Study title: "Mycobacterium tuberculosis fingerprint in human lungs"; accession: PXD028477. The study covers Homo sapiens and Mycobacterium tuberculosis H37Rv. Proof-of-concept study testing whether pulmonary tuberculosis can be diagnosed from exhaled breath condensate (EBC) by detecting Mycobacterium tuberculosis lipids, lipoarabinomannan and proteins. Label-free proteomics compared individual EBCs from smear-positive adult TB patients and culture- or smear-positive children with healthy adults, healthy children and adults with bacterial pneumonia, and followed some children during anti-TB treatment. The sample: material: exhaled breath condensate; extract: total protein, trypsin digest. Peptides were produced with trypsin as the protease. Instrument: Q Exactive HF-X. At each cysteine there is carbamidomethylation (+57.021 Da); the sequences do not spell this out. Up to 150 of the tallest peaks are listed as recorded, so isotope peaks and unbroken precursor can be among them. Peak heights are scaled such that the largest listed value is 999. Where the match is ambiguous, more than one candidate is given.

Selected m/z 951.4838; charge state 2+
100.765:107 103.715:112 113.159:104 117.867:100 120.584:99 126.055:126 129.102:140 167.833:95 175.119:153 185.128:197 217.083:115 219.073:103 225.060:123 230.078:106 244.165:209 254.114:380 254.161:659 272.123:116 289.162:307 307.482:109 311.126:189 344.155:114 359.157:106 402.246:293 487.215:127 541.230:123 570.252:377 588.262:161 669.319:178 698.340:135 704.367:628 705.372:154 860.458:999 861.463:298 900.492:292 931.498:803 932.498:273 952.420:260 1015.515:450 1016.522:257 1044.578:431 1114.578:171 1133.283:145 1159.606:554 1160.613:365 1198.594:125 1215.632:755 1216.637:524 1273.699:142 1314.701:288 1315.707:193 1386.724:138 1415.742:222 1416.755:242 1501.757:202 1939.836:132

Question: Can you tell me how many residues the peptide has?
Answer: 16 residues.

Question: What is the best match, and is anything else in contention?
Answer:
* (+42.01)-TQSQTVTVDQQEILNR (confidence 99%)

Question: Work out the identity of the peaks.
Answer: y1 175.119 | y2 289.162 | y3 402.246 | y7 900.492 | y8 1015.515 | y9 1114.578 | y10 1215.632 | y11 1314.701 | y12 1415.742 | b2 272.123 | b3 359.157 | b4 487.215 | b5 588.262 | b2-H2O 254.114 | b5-H2O 570.252 | b6-H2O 669.319 | internal QSQ 344.155 | y8 iso1 1016.522 | y10 iso1 1216.637 | y11 iso1 1315.707 | y12 iso1 1416.755

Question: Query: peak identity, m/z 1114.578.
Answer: m/z 1114.578 is identified as y9, representing the last 9 residues (VDQQEILNR), charge 1+.

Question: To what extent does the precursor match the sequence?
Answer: The m/z should be 951.4818 in theory, so the error is +2.1 ppm.

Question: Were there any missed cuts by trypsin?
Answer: Zero missed sites.